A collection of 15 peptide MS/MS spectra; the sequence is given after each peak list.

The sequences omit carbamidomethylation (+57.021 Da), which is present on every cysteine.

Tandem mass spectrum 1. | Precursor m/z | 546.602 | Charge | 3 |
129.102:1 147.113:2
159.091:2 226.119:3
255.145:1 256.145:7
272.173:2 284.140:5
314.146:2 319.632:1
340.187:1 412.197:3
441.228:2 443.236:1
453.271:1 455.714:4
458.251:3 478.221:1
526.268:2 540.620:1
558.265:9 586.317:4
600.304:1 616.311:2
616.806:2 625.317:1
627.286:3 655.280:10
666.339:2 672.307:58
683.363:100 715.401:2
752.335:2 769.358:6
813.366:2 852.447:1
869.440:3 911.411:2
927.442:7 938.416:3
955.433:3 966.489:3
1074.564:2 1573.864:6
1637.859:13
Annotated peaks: y2 at 272.173, y3 at 458.251, y4 at 586.317, y5 at 683.363, y6 at 869.440, y7 at 966.489, b4 at 443.236, b5 at 558.265, b6 at 672.307, b7 at 769.358, b8 at 955.433, b8 2+ at 478.221, y2-NH3 at 255.145, y3-NH3 at 441.228, y5-NH3 at 666.339, b6-NH3 at 655.280, b7-NH3 at 752.335, b8-NH3 at 938.416, a8 at 927.442, internal-PQ at 226.119, internal-PW-CO at 256.145, internal-PW at 284.140, internal-WPQ at 412.197, immonium W at 159.091
Suggested sequence: TRGQDNPWPQWPR [99%]
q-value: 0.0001

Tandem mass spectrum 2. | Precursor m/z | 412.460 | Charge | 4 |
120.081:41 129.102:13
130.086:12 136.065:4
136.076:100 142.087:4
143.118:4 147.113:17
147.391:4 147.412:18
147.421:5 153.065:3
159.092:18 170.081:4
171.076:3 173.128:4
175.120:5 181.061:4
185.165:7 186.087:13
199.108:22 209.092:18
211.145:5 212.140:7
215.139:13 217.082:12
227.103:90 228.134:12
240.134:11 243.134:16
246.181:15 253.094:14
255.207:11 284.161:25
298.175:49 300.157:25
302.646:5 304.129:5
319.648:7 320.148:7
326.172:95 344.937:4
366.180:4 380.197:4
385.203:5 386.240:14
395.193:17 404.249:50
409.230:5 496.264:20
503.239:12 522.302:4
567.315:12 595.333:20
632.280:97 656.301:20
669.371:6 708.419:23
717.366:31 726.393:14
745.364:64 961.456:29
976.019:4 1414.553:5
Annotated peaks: y1 at 147.113, y2 at 246.181, y4 at 404.249, y5 at 567.315, y5 2+ at 284.161, b2 at 253.094, b3 at 366.180, b4 at 503.239, b5 at 632.280, b6 at 745.364, y1-H2O at 129.102, y1-NH3 at 130.086, y4-H2O at 386.240, y6-NH3 2+ at 326.172, b8-H2O at 961.456, a6 at 717.366, internal-EI-CO at 215.139, internal-EI at 243.134, internal-IHE at 380.197, immonium F at 120.081, immonium Y at 136.076
Suggested sequence: DHIHEIFSTYGTVK [99%]
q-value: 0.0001; Organism: Trichoplusia ni

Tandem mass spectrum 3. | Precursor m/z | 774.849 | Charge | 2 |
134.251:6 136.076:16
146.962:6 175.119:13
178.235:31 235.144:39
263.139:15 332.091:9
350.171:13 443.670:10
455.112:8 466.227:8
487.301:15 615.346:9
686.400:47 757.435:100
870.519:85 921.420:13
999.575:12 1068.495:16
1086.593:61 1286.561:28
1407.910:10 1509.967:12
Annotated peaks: y8 at 921.420, y9 at 1068.495, y11 at 1286.561, b2 at 263.139, b3 at 350.171, a2 at 235.144, immonium Y at 136.076
Suggested sequence: VYSMFAETQETDK [90%]
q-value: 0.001; Organism: Trichoplusia ni

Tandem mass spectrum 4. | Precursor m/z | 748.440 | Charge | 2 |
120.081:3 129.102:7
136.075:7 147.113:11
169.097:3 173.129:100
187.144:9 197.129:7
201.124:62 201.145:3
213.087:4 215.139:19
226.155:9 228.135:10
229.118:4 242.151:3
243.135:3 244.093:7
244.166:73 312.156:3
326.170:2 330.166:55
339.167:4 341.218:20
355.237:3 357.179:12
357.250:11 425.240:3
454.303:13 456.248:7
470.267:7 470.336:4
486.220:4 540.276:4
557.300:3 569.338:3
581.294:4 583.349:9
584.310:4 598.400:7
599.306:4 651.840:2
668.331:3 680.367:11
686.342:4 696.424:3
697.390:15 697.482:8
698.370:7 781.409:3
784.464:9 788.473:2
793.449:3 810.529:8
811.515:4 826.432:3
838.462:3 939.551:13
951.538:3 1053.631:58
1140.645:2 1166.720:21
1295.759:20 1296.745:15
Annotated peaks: y1 at 147.113, y2 at 244.166, y3 at 357.250, y4 at 470.336, y9 at 1053.631, y10 at 1166.720, y11 at 1295.759, b2 at 201.124, b3 at 330.166, b6 at 686.342, y1-H2O at 129.102, y2-H2O at 226.155, b3-H2O at 312.156, b4-H2O at 425.240, b6-H2O at 668.331, b7-H2O at 781.409, a2 at 173.129, internal-EI-CO at 215.139, internal-IN at 228.135, internal-VE at 229.118, internal-QL at 242.151, internal-EI at 243.135, internal-NE at 244.093, internal-EIN-H2O at 339.167, internal-IVQ at 341.218, internal-QLI at 355.237, internal-EIN at 357.179, internal-IVQL at 454.303, internal-VEIN at 456.248, internal-EINE at 486.220
Suggested sequence: TVEINEIVQLIPK [99%]
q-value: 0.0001; Organism: Trichoplusia ni

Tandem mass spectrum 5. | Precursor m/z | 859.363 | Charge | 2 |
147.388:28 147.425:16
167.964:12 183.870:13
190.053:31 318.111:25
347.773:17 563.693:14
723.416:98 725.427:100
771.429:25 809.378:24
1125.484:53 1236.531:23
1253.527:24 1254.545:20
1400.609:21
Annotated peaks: y6 at 809.378, y9 at 1125.484, y10 at 1253.527, y11 at 1400.609, b1 at 190.053, b2 at 318.111
Suggested sequence: (ac)-M(ox)QFQSNDDDLQYR [90%]
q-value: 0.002; Organism: Trichoplusia ni

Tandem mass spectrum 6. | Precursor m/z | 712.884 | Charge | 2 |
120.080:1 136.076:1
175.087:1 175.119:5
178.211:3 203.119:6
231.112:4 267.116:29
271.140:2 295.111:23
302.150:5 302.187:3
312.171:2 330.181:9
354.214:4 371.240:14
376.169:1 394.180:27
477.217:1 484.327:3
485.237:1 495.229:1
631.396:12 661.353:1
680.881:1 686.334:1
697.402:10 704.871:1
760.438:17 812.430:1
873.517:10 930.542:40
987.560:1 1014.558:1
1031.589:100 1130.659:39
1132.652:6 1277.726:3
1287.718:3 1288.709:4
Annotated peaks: y1 at 175.119, y3 at 371.240, y4 at 484.327, y5 at 631.396, y6 at 760.438, y7 at 873.517, y8 at 930.542, y9 at 1031.589, y10 at 1130.659, y11 at 1277.726, b2 at 295.111, b3 at 394.180, b4 at 495.229, y3-NH3 at 354.214, y9-NH3 at 1014.558, b2-CH4SO at 231.112, b3-CH4SO at 330.181, b3-H2O at 376.169, b4-H2O at 477.217, a2 at 267.116, prec-CH4SO 2+ at 680.881, immonium F at 120.080
Suggested sequence: M(ox)FVTGLEFLPVR [99%]
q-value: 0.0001

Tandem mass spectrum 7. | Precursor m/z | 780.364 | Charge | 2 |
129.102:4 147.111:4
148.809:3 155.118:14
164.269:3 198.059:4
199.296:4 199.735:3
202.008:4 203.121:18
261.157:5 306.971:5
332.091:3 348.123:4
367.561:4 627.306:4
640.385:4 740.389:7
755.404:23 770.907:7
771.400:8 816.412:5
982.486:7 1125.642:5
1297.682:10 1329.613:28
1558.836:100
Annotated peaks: y1 at 147.111, y5 at 627.306, y6 at 740.389, y8 at 982.486, y11 at 1329.613, y1-H2O at 129.102, a2 at 203.121, internal-MSE at 348.123
Suggested sequence: VMSEMNQIDHVEK [90%]
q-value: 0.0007; Organism: Trichoplusia ni

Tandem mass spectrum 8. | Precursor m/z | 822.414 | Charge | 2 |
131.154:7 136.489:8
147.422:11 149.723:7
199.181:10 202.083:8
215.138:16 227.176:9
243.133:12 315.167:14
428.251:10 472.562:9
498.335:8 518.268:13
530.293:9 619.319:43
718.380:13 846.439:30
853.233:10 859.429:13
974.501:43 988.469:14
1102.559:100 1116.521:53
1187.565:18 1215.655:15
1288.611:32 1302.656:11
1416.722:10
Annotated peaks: y7 at 859.429, y8 at 988.469, y9 at 1116.521, y10 at 1187.565, y11 at 1288.611, b2 at 243.133, a2 at 215.138
Suggested sequence: ELLTAQEEEAQNLR [90%]
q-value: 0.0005

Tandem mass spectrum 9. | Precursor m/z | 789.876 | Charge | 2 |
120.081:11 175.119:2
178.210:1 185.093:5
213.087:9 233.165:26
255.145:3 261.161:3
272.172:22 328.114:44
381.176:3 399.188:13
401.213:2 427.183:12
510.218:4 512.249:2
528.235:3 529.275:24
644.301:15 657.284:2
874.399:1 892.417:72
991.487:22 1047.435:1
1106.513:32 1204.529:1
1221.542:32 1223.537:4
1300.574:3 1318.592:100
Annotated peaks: y1 at 175.119, y2 at 272.172, y3 at 401.213, y4 at 529.275, y5 at 644.301, y7 at 892.417, y8 at 991.487, y9 at 1106.513, y10 at 1221.542, y11 at 1318.592, b2 at 261.161, y2-NH3 at 255.145, y4-NH3 at 512.249, y7-H2O at 874.399, y11-H2O at 1300.574, a2 at 233.165, internal-PD-CO at 185.093, internal-PD at 213.087, internal-PDD at 328.114, internal-PDDV at 427.183, immonium F at 120.081
Suggested sequence: FIPDDVTFDQEPR [99%]
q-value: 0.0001

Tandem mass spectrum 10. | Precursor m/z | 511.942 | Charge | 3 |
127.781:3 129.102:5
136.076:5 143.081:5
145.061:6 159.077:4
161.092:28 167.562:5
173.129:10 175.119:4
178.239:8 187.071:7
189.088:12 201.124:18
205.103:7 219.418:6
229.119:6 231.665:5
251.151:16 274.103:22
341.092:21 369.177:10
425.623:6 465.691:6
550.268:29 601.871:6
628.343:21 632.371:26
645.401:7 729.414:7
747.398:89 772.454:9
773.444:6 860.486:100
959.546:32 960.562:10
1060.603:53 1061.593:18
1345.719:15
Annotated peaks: y5 at 632.371, y6 at 747.398, y7 at 860.486, y8 at 959.546, y9 at 1060.603, y12 at 1345.719, b2 at 189.088, y1-H2O at 129.102, a2 at 161.092, internal-SG at 145.061, internal-GE-CO at 159.077, internal-VT-CO at 173.129, internal-GE at 187.071, internal-VT at 201.124, internal-EV at 229.119, internal-SGE at 274.103
Suggested sequence: TSGEVTVIDTEVRK [90%]
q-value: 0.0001; Organism: Trichoplusia ni

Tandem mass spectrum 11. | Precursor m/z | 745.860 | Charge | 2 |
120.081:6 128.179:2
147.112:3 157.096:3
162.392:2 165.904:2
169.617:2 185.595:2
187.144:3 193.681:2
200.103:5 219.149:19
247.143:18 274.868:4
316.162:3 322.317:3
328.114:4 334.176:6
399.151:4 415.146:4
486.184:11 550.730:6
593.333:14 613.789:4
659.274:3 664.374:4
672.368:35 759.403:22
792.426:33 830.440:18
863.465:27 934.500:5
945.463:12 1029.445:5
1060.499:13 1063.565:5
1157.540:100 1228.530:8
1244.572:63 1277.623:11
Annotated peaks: y6 at 672.368, y7 at 759.403, y8 at 830.440, y9 at 945.463, y10 at 1060.499, y11 at 1157.540, y12 at 1244.572, b2 at 247.143, b3 at 334.176, y12-H2O 2+ at 613.789, b3-H2O at 316.162, a2 at 219.149, internal-PDD at 328.114, internal-PDDA at 399.151, internal-SPDD at 415.146, internal-PDDAS at 486.184, immonium F at 120.081
Suggested sequence: FVSPDDASPEVTAR [99%]
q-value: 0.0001; Organism: Trichoplusia ni

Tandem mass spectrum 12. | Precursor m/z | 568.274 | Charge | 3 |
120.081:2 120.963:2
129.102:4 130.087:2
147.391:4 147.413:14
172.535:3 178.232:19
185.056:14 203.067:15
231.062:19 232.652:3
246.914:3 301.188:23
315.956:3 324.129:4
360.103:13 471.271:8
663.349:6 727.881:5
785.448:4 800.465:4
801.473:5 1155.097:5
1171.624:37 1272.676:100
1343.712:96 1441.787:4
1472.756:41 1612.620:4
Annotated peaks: y8 2+ at 471.271, y10 at 1171.624, y11 at 1272.676, y12 at 1343.712, y13 at 1472.756, b2 at 231.062, b3 at 360.103, y12-H2O 2+ at 663.349, y13-H2O 2+ at 727.881, a2 at 203.067
Suggested sequence: DDEATTERPSMVVPR [90%]
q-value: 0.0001; Organism: Trichoplusia ni

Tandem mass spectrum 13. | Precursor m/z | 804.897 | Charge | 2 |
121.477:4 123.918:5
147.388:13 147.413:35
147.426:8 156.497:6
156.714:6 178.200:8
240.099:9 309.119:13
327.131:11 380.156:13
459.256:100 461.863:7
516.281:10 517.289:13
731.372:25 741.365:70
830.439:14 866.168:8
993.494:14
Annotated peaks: y5 at 459.256, y8 at 731.372, y9 at 830.439, y10 at 993.494, b2-H2O at 240.099, b3-H2O at 327.131
Suggested sequence: EQSASLYVSGQPGTGK [90%]
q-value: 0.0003; Organism: Trichoplusia ni

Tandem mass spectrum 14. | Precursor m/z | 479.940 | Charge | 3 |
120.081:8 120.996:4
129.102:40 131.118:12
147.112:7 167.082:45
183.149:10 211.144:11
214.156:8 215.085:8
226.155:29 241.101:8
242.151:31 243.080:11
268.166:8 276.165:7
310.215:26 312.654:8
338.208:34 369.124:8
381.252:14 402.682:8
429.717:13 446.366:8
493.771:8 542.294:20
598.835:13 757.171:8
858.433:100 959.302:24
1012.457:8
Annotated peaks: y1 at 147.112, y9 at 858.433, y9 2+ at 429.717, y10 2+ at 493.771, y11 2+ at 542.294, y12 2+ at 598.835, b2 at 242.151, y1-H2O at 129.102, b3-NH3 at 338.208, a2 at 214.156, internal-LP-CO at 183.149, internal-LP at 211.144, internal-PK at 226.155
Suggested sequence: LQLPKPEGATANAK [90%]
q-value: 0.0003; Organism: Trichoplusia ni

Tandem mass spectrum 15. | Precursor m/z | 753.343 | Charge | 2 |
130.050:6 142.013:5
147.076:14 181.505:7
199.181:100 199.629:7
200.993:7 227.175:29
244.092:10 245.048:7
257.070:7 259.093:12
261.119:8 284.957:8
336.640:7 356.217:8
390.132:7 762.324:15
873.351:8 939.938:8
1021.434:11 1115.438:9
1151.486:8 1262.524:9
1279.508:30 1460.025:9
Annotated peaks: y1 at 147.076, y2 at 261.119, y6 at 762.324, y10 at 1279.508, b2 at 227.175, b3 at 356.217, y1-NH3 at 130.050, y2-NH3 at 244.092, y7-NH3 at 873.351, a2 at 199.181, internal-EE at 259.093, internal-EEM at 390.132
Suggested sequence: LIEEMQKEDENQ [99%]
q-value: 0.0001; Organism: Trichoplusia ni

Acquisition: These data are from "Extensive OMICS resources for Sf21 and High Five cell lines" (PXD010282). The study's record names Spodoptera frugiperda and Trichoplusia ni. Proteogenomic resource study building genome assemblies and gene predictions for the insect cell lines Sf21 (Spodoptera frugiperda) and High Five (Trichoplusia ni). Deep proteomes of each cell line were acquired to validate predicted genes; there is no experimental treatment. Cell pellets lysed by sonication in RapiGest, reduced/alkylated, TCA precipitated, LysC/trypsin digested, HLB desalted, offline high-pH RP fractionation into 10 pooled fractions; nanoLC-MS/MS DDA HCD on Orbitrap Fusion Lumos. The digesting enzyme was trypsin. The software merged each recognised isotope cluster into one peak at charge 1.